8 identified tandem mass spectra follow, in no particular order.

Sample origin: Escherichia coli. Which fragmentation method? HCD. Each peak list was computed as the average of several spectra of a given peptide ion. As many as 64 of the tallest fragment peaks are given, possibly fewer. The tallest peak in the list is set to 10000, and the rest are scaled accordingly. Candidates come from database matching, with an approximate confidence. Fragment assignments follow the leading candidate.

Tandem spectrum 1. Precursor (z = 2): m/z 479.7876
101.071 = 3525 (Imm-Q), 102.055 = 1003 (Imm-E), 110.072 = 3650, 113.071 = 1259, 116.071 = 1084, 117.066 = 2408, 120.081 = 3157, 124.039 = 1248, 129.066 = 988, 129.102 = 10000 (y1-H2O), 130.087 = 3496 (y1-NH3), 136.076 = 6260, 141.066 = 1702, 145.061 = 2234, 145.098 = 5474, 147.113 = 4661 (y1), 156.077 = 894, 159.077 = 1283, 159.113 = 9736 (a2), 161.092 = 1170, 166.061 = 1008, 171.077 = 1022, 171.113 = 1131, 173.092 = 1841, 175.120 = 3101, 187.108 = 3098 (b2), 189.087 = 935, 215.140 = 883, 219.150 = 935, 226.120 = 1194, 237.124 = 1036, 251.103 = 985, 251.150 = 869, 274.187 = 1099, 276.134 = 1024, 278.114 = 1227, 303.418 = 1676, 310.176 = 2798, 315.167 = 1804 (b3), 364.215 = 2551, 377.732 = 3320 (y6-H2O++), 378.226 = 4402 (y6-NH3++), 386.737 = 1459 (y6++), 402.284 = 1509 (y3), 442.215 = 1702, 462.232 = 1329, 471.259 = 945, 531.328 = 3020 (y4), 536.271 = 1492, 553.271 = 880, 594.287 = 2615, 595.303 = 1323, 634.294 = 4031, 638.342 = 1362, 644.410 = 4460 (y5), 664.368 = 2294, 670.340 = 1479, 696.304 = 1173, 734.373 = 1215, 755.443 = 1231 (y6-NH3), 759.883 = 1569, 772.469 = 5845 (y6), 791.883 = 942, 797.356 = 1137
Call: SVQIEVRK
Match confidence: very high
Other candidates: n/a
Chemical formula: C41H75N13O13 | Monoisotopic mass: 957.5607 Da | Backbone bonds with an ion: 5 of 7 | Organism: Escherichia coli

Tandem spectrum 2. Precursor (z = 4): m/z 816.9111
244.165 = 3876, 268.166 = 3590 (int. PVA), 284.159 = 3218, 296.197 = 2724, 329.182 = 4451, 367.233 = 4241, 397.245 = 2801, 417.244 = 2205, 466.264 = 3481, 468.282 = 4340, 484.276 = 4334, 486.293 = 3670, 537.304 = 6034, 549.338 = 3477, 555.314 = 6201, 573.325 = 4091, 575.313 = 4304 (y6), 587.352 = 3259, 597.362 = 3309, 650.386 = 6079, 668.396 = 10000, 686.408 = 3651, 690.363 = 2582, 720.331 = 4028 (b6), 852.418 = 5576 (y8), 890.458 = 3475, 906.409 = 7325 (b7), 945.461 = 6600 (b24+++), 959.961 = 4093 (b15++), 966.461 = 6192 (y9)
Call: SREEFAWPNIQYHFLPVAINYNGSNAVK
Match confidence: high
Other candidates: n/a
Chemical formula: C151H218N40O42 | Monoisotopic mass: 3263.6152 Da | Backbone bonds with an ion: 7 of 27 | Organism: Escherichia coli

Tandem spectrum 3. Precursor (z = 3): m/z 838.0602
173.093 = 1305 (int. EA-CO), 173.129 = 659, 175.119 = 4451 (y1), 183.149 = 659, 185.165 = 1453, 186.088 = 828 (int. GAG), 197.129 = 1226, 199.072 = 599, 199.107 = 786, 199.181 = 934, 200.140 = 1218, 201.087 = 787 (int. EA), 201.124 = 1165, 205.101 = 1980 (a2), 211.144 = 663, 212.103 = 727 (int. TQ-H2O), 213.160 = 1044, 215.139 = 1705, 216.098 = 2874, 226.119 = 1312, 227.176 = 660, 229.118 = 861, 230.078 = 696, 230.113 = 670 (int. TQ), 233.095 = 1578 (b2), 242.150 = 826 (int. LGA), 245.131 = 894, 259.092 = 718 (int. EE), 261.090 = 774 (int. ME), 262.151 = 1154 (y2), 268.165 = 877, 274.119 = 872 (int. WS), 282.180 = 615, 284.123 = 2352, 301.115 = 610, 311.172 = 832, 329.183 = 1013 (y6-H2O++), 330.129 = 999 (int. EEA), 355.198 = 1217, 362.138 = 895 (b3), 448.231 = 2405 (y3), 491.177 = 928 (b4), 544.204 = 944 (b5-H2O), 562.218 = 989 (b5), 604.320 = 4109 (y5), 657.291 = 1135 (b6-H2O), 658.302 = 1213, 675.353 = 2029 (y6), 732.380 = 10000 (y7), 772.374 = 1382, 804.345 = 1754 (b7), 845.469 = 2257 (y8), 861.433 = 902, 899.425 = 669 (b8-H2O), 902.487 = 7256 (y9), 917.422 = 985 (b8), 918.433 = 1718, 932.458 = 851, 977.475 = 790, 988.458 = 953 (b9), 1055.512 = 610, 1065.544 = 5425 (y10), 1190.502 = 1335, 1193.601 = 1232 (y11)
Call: TMEEALELAN(deam)DTQYGLGAGVWSR
Match confidence: very high
Other candidates: n/a
Chemical formula: C108H166N28O39S | Monoisotopic mass: 2511.1588 Da | Backbone bonds with an ion: 17 of 22 | Organism: Escherichia coli

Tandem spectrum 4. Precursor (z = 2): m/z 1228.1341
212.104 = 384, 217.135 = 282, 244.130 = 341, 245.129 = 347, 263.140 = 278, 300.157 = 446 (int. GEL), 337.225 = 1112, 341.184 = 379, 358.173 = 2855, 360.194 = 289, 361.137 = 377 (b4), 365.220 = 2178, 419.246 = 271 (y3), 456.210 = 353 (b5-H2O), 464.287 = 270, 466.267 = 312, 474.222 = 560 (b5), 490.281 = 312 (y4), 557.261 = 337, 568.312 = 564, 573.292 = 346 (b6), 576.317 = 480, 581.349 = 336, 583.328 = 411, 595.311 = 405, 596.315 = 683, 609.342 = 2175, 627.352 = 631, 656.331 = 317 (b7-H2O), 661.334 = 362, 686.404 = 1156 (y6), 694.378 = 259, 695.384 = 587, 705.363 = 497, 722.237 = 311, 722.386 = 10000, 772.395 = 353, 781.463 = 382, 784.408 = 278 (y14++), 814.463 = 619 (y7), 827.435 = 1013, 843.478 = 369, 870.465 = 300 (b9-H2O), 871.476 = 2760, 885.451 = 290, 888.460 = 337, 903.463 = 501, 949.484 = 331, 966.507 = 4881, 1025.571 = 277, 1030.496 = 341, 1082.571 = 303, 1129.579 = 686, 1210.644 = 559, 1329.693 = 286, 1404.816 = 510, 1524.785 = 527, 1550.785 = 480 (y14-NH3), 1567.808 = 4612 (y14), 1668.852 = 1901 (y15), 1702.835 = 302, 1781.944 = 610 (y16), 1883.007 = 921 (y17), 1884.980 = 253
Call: SSGELVTLTPNNNNTVQPVALMR
Match confidence: high
Other candidates: n/a
Chemical formula: C103H175N31O36S | Monoisotopic mass: 2454.2537 Da | Backbone bonds with an ion: 10 of 22 | Organism: Escherichia coli

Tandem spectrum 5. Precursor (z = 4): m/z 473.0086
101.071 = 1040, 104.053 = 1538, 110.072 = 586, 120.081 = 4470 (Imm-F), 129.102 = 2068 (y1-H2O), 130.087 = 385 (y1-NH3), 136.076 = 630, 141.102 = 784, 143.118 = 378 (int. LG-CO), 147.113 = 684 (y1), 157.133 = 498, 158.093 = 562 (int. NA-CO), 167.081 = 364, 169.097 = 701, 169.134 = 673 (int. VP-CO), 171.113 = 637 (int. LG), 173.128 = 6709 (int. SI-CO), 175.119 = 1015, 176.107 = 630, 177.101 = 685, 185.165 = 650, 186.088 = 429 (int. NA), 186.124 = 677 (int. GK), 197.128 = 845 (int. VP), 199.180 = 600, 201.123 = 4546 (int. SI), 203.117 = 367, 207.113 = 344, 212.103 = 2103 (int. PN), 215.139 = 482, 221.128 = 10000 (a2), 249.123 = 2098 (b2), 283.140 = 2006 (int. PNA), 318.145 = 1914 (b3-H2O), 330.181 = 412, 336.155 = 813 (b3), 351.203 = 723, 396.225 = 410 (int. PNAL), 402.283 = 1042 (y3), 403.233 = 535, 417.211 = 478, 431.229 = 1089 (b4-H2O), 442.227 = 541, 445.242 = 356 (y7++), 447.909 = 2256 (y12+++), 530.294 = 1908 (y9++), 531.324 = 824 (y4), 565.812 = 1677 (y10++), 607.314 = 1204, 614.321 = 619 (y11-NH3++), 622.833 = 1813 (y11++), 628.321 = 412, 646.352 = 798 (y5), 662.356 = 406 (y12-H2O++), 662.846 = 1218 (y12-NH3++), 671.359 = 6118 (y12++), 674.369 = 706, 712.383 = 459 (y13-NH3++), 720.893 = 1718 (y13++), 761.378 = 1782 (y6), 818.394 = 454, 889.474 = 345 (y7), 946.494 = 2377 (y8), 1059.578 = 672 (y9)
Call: TFSIVPNALGKDDEVRK
Match confidence: very high
Other candidates: n/a
Chemical formula: C83H137N23O27 | Monoisotopic mass: 1888.0054 Da | Backbone bonds with an ion: 14 of 16 | Organism: Escherichia coli

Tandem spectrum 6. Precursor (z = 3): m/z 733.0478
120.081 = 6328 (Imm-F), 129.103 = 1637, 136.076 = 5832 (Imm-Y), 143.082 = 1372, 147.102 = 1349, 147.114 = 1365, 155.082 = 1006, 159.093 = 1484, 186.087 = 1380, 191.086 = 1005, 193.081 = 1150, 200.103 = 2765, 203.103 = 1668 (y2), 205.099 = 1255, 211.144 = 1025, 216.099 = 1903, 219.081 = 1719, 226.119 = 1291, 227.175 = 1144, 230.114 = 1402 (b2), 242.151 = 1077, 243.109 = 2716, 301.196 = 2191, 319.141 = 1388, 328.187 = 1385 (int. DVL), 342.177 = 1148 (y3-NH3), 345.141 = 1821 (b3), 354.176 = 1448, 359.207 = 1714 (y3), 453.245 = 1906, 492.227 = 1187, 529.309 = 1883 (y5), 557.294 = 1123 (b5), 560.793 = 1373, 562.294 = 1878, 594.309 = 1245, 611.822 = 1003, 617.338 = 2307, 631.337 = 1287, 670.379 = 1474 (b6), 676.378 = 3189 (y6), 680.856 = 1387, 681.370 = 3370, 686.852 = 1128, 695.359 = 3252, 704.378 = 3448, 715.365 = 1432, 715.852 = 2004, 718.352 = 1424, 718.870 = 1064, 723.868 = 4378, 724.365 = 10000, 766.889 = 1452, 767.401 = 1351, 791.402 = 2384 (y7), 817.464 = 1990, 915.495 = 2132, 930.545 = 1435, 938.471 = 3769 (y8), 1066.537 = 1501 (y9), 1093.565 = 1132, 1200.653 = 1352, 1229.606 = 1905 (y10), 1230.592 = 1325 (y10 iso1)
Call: TQDVLLVAQYQFDFGLRPS
Match confidence: very high
Other candidates: n/a
Chemical formula: C101H153N25O30 | Monoisotopic mass: 2196.1215 Da | Backbone bonds with an ion: 12 of 18 | Organism: Escherichia coli

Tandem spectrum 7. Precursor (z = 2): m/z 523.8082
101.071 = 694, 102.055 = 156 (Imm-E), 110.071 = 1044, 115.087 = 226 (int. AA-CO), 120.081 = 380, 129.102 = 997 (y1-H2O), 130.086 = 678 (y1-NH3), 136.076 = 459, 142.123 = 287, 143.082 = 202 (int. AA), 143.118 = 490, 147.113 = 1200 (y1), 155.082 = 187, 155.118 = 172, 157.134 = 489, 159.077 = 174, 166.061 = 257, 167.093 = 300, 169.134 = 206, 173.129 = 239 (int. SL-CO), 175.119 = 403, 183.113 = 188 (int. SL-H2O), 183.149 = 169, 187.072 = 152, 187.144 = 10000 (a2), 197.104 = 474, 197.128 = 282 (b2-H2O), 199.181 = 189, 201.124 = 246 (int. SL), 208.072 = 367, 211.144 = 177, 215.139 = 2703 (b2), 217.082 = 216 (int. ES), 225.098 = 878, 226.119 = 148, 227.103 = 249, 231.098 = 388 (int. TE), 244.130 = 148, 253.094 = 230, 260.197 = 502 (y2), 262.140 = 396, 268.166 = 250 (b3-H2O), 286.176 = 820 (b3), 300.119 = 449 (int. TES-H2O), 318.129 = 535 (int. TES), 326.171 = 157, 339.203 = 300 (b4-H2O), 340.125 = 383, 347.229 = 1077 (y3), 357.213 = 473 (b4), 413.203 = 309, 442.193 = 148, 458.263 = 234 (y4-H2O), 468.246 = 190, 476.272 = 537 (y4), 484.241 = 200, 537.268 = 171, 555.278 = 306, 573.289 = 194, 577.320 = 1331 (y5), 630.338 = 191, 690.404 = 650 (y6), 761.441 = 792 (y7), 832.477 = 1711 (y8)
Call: TLAAITESLK
Match confidence: very high
Other candidates: n/a
Chemical formula: C46H83N11O16 | Monoisotopic mass: 1045.6019 Da | Backbone bonds with an ion: 8 of 9 | Organism: Escherichia coli

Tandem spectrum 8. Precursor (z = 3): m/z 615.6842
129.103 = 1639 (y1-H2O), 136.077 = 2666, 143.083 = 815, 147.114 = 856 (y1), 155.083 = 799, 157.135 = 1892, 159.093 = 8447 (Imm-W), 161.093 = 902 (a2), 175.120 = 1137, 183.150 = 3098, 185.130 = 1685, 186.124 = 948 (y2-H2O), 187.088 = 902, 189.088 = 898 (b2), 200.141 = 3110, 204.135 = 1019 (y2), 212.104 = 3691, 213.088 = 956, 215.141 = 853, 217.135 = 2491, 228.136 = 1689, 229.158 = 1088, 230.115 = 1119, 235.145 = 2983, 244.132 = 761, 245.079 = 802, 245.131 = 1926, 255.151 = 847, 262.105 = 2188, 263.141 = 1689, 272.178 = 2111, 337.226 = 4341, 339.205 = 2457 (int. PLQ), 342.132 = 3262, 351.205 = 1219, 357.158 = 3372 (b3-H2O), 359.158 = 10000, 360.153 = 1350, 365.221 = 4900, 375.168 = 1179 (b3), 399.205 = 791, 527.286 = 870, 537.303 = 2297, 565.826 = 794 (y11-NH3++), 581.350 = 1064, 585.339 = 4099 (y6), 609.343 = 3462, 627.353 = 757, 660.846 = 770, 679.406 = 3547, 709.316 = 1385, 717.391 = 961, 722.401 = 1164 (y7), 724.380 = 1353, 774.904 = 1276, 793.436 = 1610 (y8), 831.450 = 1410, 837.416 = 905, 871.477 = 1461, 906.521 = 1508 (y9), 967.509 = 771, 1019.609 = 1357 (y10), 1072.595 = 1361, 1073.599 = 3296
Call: STWLPLQLLAHPGINGK
Match confidence: very high
Other candidates: n/a
Chemical formula: C86H137N23O22 | Monoisotopic mass: 1844.0309 Da | Backbone bonds with an ion: 9 of 16 | Organism: Escherichia coli